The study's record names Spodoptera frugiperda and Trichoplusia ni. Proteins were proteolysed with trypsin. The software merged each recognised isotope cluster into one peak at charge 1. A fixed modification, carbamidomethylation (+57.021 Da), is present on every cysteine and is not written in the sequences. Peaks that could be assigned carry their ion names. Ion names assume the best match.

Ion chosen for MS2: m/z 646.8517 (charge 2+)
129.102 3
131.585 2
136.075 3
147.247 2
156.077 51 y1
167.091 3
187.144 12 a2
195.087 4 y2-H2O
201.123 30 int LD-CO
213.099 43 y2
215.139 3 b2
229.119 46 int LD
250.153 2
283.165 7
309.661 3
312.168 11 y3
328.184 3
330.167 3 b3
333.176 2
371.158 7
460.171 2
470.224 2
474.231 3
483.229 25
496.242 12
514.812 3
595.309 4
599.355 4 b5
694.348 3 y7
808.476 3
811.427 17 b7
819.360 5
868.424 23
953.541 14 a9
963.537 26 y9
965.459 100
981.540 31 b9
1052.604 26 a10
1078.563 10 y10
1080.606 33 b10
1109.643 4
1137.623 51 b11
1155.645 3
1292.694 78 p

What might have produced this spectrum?
  TLDIRPDGIVGH	0.99

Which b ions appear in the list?
b2, b3, b5, b7, b9, b10 and b11.

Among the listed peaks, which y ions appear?
y1, y2, y3, y7, y9 and y10.

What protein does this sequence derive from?
Fatty acid synthase (LOC113498344, A0A7E5W0P0, Trichoplusia ni), residues 582 to 593.